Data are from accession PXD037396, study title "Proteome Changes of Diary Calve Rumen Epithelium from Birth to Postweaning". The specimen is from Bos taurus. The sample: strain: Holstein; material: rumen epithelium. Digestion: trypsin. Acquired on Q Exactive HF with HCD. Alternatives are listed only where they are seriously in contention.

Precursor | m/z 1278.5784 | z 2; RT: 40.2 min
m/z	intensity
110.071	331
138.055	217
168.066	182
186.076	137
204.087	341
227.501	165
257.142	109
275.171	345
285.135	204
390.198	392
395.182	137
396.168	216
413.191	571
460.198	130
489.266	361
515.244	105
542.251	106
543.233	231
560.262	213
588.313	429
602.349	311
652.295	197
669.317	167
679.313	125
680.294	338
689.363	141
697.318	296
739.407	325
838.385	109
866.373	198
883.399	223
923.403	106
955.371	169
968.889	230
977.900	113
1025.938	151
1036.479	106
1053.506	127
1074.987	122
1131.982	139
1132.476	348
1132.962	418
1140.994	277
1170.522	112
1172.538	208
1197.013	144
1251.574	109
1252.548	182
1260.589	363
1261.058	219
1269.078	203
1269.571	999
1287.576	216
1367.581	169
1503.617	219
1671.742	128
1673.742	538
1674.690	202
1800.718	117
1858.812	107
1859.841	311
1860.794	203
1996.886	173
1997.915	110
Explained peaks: 1269.571 is b10 | 413.191 is b3 | 1673.742 is y16 | 1132.962 is b19-NH3 2+ | 390.198 is y4 | 489.266 is y5 | 1132.476 is b19-H2O 2+ | 275.171 is y3 | 680.294 is b5-NH3 | 110.071 is H immonium | 739.407 is y7 | 602.349 is y6 | 1859.841 is y17 | 697.318 is b5 | 1140.994 is y20 2+ | 543.233 is b4-NH3 | 968.889 is b16-H2O 2+ | 883.399 is b6 | 1503.617 is y14 | 396.168 is b3-NH3 | 1287.576 is y12 | 560.262 is b4 | 1172.538 is y11 | 285.135 is int. FH | 866.373 is b6-NH3 | 1252.548 is b10-NH3 | 1996.886 is y18 | 1367.581 is b11-NH3 | 1025.938 is b17-NH3 2+ | 1197.013 is b21-NH3 2+ | 395.182 is b3-H2O | 1053.506 is b8 | 679.313 is b5-H2O | 1074.987 is b18-H2O 2+ | 1800.718 is b15-NH3 | 977.900 is b16 2+ | 1251.574 is b10-H2O | 1036.479 is b8-NH3 | 923.403 is b7-NH3 | 542.251 is b4-H2O
Peptide call: QFHFHWGITDDC[Carbamidomethyl]GSEHLVDGAK, probability 99%
Molecular formula: C113H158N32O35S | Precursor mass error: +5.3 ppm | Precursor neutral mass: 2555.142 Da | Stretches of unproven order: Q1-F2, G7-I8, T9-D10, C12-E15, G20-K22